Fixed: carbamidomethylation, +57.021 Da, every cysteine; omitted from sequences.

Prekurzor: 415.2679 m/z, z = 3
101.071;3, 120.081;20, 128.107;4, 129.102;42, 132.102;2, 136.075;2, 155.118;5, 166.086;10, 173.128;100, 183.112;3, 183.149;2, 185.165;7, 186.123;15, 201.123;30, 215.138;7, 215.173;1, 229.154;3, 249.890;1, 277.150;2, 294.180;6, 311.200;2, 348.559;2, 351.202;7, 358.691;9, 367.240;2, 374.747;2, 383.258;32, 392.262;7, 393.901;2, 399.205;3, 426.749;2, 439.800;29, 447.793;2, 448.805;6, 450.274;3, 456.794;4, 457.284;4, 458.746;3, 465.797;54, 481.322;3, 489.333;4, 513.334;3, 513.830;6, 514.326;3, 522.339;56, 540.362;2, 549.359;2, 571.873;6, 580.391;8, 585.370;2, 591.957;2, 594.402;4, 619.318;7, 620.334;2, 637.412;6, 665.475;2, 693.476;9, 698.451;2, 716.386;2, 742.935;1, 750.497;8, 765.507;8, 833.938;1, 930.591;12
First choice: TVIPRKVVGKF
Assignment confidence: very strong, 99%
Modifications: none
Molecular formula: C59H102N16O13
Share of listed intensity explained: 58%
Bonds covered: 7 of 10
From protein: Cytosolic non-specific dipeptidase (CNDP2, Q96KP4)
Residues: 330-340
Protein's organism: Homo sapiens
Neutral mass: 1242.782 Da
Stretches of unproven order: P4-V7
Peak assignments: 166.086 (y1), 294.180 (y2), 351.202 (y3), 450.274 (y4), 930.591 (y8), 465.797 (y8++), 522.339 (y9++), 571.873 (y10++), 201.123 (b2), 457.284 (y8-NH3++), 513.830 (y9-NH3++), 183.112 (b2-H2O), 173.128 (a2), 186.123 (GK internal), 481.322 (PRKV internal), 580.391 (PRKVV internal), 637.412 (PRKVVG internal), 120.081 (imm(F))

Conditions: The biological material was derived from Homo sapiens. Fragmentation technique: HCD.